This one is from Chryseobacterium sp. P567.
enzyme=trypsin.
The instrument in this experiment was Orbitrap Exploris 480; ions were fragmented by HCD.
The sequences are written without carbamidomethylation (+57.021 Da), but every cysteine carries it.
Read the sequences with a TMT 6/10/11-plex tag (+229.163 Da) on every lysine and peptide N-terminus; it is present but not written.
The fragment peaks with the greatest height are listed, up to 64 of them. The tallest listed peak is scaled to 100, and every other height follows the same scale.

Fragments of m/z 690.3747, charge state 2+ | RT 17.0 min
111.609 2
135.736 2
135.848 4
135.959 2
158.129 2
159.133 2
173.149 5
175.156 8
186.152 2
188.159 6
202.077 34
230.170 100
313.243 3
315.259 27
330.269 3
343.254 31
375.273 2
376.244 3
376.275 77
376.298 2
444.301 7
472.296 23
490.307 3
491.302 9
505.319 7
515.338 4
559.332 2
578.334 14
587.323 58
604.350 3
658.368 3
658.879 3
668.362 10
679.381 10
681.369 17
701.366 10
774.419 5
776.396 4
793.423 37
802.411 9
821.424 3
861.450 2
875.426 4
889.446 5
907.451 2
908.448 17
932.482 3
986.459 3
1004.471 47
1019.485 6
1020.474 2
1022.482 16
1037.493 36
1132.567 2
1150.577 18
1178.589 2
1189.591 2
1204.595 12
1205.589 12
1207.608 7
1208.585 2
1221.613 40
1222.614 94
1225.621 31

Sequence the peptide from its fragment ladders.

The precursor ion at m/z 690.3747 carries charge 2+, so its neutral mass is 1378.735 Da.

y ions read from the C-terminal end; the starting point is water plus a proton (19.018):
y1 376.275: +357.257 = K(+229.16)
y2 491.302: +115.027 = D
y3 578.334: +87.032 = S
y4 679.381: +101.047 = T
y5 793.423: +114.042 = N
y6 908.448: +115.025 = D
y7 1037.493: +129.045 = E
Gap between the last y ion and the whole peptide (MH+): 342.25 = L/I with the terminal +229.16

Start at 1.007 (a proton) and follow the b series from the N-terminus:
b1 343.254: +342.247 = L/I with the terminal +229.16
b2 472.296: +129.042 = E
b3 587.323: +115.027 = D
b4 701.366: +114.043 = N
b5 802.411: +101.045 = T
b6 889.446: +87.035 = S
b7 1004.471: +115.025 = D
Whole peptide (MH+, less water) minus the last b ion: 357.26 = K(+229.16)

The matched peptide reads IEDNTSDK and has a calculated mass of 1378.735 Da. The ladders do not distinguish L from I.

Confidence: 0.99
Fragment matches:
intact tag: 230.17
a1: 315.26
b1: 343.25
y1: 376.28
a2: 444.30
b2: 472.30
y2: 491.30
a3: 559.33
y3: 578.33
b3: 587.32
y4: 679.38
p-H2O^2: 681.37
b4: 701.37
a5: 774.42
y5-NH3: 776.40
y5: 793.42
b5: 802.41
a6: 861.45
b6: 889.45
y6: 908.45
b7-H2O: 986.46
b7: 1004.47
y7-H2O: 1019.49
y7-NH3: 1020.47
y7: 1037.49